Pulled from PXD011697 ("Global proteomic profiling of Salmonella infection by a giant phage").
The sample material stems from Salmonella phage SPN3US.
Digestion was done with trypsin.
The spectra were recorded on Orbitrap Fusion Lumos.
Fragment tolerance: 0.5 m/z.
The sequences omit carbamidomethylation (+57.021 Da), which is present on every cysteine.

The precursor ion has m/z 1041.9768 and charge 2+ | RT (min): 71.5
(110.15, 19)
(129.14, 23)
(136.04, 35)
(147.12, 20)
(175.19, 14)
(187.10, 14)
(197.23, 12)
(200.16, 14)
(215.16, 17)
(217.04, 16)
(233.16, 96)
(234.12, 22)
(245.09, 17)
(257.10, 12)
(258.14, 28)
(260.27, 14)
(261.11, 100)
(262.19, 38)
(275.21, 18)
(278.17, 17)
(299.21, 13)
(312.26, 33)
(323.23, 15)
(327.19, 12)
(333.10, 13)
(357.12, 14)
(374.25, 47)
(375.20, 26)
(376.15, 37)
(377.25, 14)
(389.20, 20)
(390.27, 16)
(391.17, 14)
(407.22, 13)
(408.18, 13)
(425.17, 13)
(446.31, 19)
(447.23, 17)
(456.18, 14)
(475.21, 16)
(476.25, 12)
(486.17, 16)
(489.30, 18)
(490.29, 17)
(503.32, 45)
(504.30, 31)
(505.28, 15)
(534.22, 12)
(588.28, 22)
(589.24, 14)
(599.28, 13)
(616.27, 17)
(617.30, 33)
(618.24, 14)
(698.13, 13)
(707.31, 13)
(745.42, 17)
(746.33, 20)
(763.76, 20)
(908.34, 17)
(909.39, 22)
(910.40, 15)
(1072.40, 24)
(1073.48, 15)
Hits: {"VDPYLCTYYYEINNQK": 0.99}
PTMs: only the fixed ones
Formula: C95H135N21O30S
Monoisotopic mass: 2081.9404 Da
Mass error: -0.7 ppm
Precursor neutral mass: 2081.939 Da
Order not fixed by the main ion series: V1-D2, C6-Y9
Peak labels:
y1-H2O	129.14
imm(Y)	136.04
y1	147.12
a2	187.10
b2	215.16
y2-H2O	257.10
y2-NH3	258.14
y2	275.21
b3	312.26
y3	389.20
b4	475.21
y4	503.32
b5	588.28
y5	616.27
y6	745.42
y7	908.34